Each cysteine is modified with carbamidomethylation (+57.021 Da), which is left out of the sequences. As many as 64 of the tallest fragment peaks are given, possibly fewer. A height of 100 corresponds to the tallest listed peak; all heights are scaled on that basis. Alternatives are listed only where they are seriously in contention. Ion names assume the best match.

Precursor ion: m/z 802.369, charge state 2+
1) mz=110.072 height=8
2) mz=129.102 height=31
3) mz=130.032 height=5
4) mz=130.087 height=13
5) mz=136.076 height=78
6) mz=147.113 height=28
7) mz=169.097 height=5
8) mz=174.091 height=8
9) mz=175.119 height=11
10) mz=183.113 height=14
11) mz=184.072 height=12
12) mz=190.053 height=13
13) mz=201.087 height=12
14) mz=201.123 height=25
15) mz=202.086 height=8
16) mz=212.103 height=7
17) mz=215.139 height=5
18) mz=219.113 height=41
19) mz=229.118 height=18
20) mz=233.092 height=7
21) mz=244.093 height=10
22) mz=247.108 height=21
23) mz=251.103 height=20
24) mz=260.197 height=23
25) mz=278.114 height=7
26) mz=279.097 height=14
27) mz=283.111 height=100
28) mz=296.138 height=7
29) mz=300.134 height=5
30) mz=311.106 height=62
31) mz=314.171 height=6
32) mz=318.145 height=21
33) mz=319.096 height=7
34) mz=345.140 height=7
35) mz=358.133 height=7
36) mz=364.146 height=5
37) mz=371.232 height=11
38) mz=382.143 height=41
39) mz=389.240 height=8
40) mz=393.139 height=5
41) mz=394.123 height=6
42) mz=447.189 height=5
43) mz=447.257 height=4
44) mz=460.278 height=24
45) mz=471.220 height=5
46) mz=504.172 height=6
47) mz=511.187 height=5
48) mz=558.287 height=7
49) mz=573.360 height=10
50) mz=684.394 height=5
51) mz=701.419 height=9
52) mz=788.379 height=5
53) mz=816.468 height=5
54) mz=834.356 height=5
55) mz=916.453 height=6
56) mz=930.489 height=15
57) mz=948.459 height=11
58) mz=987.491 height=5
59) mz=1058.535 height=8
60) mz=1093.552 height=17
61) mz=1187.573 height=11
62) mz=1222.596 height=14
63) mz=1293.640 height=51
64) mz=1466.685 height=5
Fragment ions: 283.111: a2+, 136.076: imm. Y, 311.106: b2+, 1293.640: y11+, 382.143: b3+, 129.102: y1-H2O+, 147.113: y1+, 460.278: y4+, 260.197: y2+, 247.108: b2-CH4SO+, 318.145: b3-CH4SO+, 1093.552: y9+, 930.489: y8+, 1222.596: y10+, 130.087: y1-NH3+, 201.087: internal AE, 371.232: y3-H2O+, 573.360: y5+, 244.093: internal DQ, 701.419: y6+, 389.240: y3+, 278.114: internal YN, 358.133: internal NDQ, 314.171: internal LAE, 511.187: b4+, 393.139: internal YND, 471.220: internal NDQL, 684.394: y6-NH3+, 447.189: b4-CH4SO+
Sequence: M(ox)YAEYNDQLAEIK, 99%
Mods: oxidation on M1
Molecular formula: C70H106N16O25S
Calculated mass: 1602.7236 Da
Explained intensity: 66%
Bond coverage: 10 of 12
Protein match: Protein HIRA (LOC118266672, A0A9R0EIE6)
Protein's organism: Spodoptera frugiperda
Residues the ladder does not order: M1-Y2, N6-D7

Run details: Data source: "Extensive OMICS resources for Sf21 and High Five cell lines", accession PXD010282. Species in the dataset: Spodoptera frugiperda and Trichoplusia ni. Protein digestion was performed with trypsin. Fragment peaks have been charge-reduced to 1+ wherever their charge could be determined.